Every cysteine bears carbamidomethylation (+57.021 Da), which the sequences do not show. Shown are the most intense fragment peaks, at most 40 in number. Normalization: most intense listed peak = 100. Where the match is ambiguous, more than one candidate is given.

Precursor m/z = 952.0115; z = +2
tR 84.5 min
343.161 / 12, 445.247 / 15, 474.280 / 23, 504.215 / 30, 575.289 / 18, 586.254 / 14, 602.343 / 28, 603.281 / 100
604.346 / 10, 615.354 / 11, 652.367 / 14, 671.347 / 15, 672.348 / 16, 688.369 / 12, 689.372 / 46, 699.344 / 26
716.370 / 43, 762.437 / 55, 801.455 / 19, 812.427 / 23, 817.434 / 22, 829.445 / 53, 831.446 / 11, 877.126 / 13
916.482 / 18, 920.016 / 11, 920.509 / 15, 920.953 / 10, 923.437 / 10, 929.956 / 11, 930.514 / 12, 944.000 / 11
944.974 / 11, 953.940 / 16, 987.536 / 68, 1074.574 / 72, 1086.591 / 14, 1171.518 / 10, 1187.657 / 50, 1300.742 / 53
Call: not identified

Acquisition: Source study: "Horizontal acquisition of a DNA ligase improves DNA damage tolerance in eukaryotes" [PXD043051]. This sample is of Adineta vaga origin. The sample: material: whole animal soluble protein extract. Protein cleavage by trypsin. Instrument = timsTOF Pro.